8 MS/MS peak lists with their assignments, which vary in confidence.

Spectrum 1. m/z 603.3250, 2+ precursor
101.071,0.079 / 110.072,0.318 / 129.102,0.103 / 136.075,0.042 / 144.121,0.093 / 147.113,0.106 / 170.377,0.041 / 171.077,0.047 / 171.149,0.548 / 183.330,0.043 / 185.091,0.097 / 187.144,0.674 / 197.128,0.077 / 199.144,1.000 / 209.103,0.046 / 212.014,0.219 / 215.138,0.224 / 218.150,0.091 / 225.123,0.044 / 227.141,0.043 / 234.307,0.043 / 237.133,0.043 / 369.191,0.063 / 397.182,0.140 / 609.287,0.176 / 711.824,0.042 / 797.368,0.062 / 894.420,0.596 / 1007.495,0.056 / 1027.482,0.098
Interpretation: VVIPSTP[Oxidation]YDAK
Confidence: 70%
Next best: nothing close
Measured neutral mass: 1204.635 Da
Labelled peaks: 129.102: y(1)-H2O | 136.075: immonium Y | 147.113: y(1) | 171.149: a(2) | 185.091: internal PS | 199.144: b(2) | 218.150: y(2) | 609.287: y(5) | 797.368: y(7) | 894.420: y(8) | 1007.495: y(9)

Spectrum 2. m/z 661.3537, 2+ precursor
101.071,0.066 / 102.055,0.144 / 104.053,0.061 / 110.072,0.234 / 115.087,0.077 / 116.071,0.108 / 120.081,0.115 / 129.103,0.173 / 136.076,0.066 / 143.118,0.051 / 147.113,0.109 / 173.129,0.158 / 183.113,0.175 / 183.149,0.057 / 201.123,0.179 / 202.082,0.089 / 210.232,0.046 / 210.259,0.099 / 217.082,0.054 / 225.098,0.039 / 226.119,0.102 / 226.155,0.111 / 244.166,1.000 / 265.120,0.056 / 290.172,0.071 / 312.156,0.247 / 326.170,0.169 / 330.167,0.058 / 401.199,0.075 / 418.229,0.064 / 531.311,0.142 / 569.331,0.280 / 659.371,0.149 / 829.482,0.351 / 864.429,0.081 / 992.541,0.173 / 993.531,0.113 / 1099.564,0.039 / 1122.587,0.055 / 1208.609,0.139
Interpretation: LSEYGLQLQE[Methyl]K
Confidence: 90%
Next best: nothing close
Calculated mass: 1320.6925 Da; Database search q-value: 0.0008; From protein: Small ribosomal subunit protein uS4 (rpsD, P21466); Measured neutral mass: 1320.693 Da; Order not fixed by the main ion series: G5-L6
Labelled peaks: 101.071: immonium Q | 102.055: immonium E | 129.103: y(1)-H2O | 136.076: immonium Y | 147.113: y(1) | 173.129: a(2) | 183.113: b(2)-H2O | 201.123: b(2) | 290.172: y(2) | 312.156: b(3)-H2O | 330.167: b(3) | 401.199: y(3)-NH3 | 418.229: y(3) | 531.311: y(4) | 659.371: y(5) | 829.482: y(7) | 992.541: y(8) | 1208.609: y(10)

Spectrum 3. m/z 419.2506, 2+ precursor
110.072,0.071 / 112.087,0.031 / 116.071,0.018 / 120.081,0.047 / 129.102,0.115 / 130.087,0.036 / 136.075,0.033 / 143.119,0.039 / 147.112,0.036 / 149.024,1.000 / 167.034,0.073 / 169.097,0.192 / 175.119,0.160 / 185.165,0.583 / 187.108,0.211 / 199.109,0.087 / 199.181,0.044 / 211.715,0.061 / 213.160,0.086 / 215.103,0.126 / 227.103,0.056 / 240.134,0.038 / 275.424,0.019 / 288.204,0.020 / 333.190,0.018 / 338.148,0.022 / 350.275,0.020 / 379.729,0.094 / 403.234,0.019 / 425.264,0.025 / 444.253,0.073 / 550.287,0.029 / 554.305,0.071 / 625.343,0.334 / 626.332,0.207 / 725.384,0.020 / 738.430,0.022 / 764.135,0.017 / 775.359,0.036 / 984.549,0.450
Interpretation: not identified
Measured neutral mass: 836.487 Da

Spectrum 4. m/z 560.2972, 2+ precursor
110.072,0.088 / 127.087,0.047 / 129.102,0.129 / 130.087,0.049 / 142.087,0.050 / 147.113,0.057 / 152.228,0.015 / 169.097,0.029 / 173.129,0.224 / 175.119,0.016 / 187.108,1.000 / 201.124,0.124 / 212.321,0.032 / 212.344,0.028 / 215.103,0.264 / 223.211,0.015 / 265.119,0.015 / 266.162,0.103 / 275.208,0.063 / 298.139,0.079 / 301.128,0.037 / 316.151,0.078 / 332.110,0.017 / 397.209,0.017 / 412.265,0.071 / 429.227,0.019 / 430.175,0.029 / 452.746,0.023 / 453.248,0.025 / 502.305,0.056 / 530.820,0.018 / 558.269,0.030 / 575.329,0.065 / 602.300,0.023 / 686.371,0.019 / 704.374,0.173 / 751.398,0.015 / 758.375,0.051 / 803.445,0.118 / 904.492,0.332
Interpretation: DVTVEYHKK with an M+1 precursor
Confidence: 99%
Next best: nothing close
Calculated mass: 1117.5768 Da; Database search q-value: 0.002; From protein: Uncharacterized HTH-type transcriptional regulator YcbG (ycbG, P42239); Measured neutral mass: 1118.580 Da (M+1 peak); Order not fixed by the main ion series: D1-V2
Labelled peaks: 110.072: immonium H | 129.102: y(1)-H2O | 130.087: y(1)-NH3 | 147.113: y(1) | 173.129: internal VT-CO | 187.108: a(2) | 201.124: internal VT | 215.103: b(2) | 266.162: internal HK | 275.208: y(2) | 298.139: b(3)-H2O | 301.128: internal YH | 316.151: b(3) | 397.209: b(4)-H2O | 412.265: y(3) | 429.227: internal YHK | 430.175: internal EYH | 452.746: y(7)++ | 453.248: y(7)++ M+1 | 558.269: internal EYHK | 575.329: y(4) | 704.374: y(5) | 803.445: y(6) | 904.492: y(7)

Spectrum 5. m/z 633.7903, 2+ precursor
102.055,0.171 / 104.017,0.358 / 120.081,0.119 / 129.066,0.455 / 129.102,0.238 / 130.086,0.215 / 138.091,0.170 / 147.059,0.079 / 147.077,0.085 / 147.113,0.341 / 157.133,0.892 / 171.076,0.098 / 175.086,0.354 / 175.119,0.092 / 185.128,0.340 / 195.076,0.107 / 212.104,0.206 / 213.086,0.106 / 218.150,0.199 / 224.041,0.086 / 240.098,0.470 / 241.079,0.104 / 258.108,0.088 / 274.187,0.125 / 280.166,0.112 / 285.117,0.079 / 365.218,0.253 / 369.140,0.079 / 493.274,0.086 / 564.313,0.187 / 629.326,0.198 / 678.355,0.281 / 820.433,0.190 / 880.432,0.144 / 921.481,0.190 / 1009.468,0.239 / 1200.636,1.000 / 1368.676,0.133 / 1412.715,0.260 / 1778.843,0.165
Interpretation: EQEW[Oxidation]NAQFAK
Confidence: 90%
Next best: nothing close
Calculated mass: 1265.5677 Da; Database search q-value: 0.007; From protein: Transketolase (tkt, P45694); Measured neutral mass: 1265.566 Da; Order not fixed by the main ion series: E1-Q2
Labelled peaks: 102.055: a(1) | 120.081: immonium F | 129.102: y(1)-H2O | 130.086: y(1)-NH3 | 147.113: y(1) | 218.150: y(2) | 240.098: b(2)-H2O | 241.079: b(2)-NH3 | 258.108: b(2) | 365.218: y(3) | 369.140: b(3)-H2O | 493.274: y(4) | 564.313: y(5) | 678.355: y(6) | 880.432: y(7) | 1009.468: y(8)

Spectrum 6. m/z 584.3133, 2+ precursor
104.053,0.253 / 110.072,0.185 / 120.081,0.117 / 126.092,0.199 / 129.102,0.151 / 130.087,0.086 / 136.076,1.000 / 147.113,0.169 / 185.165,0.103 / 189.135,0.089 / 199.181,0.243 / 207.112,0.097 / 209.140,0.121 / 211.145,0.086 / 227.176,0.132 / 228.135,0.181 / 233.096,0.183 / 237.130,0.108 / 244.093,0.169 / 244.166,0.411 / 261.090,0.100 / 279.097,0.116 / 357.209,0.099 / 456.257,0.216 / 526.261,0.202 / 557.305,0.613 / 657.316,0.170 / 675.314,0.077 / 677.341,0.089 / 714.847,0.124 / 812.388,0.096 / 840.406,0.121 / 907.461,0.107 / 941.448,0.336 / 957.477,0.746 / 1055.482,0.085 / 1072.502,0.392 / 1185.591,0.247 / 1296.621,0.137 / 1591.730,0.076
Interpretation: ILTYC[+71.0371]TGGVR[+14.0157]
Confidence: 40%
Next best: nothing close
Measured neutral mass: 1166.612 Da
Labelled peaks: 136.076: immonium Y | 189.135: y(1) | 199.181: a(2) | 227.176: b(2) | 677.341: y(6) | 840.406: y(7) | 941.448: y(8)

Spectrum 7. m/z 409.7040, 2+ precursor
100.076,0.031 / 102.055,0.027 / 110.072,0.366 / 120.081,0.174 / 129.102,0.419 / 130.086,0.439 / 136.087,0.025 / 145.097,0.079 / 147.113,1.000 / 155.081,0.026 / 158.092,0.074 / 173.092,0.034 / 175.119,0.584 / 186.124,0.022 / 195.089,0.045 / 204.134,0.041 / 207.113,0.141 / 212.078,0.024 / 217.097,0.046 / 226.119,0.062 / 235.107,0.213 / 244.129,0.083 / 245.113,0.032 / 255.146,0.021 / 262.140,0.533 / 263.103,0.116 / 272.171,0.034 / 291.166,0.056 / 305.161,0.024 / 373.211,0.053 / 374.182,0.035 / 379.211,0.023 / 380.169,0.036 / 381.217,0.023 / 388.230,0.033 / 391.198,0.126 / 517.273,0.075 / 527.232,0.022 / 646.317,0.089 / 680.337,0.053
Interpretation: HGGGAFSGK with an M+1 precursor
Confidence: 85%
Next best: nothing close
Calculated mass: 816.3879 Da; Measured neutral mass: 817.393 Da (M+1 peak); Order not fixed by the main ion series: G3-A5
Labelled peaks: 110.072: immonium H | 120.081: immonium F | 129.102: y(1)-H2O | 130.086: y(1)-NH3 | 147.113: y(1) | 186.124: y(2)-H2O | 195.089: b(2) | 204.134: y(2) | 207.113: internal FS-CO | 217.097: internal FS-H2O | 235.107: internal FS | 291.166: y(3) | 380.169: b(5) | 527.232: b(6) | 680.337: y(8)

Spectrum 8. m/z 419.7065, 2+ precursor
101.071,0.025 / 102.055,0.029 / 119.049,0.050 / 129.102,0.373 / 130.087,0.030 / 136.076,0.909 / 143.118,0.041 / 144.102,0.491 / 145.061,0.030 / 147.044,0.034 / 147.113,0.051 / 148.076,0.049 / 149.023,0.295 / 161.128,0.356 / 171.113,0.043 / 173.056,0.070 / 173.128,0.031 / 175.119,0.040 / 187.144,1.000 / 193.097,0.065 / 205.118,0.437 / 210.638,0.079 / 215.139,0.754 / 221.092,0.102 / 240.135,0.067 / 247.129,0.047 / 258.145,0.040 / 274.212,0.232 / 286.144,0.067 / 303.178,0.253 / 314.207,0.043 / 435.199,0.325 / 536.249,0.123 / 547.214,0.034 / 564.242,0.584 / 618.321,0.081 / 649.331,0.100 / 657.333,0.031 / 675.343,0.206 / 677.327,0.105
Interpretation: YGSID[Methyl]NR
Confidence: 25%
Next best: YGSIDNR[Methyl], probability 10%
Measured neutral mass: 837.398 Da
Labelled peaks, taking the likeliest candidate: 136.076: immonium Y | 175.119: y(1) | 193.097: a(2) | 221.092: b(2) | 618.321: y(5) | 657.333: y(6)-H2O | 675.343: y(6)

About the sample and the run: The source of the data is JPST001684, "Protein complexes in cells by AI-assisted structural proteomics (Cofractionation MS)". The sample analysed here came from Bacillus subtilis subsp. subtilis str. 168. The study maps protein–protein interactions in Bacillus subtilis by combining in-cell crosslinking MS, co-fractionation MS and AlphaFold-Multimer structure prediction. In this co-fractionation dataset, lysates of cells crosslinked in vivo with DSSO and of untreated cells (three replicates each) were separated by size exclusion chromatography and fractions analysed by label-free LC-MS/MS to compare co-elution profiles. The peptides result from digestion with trypsin. Mass spectrometer used: Q Exactive.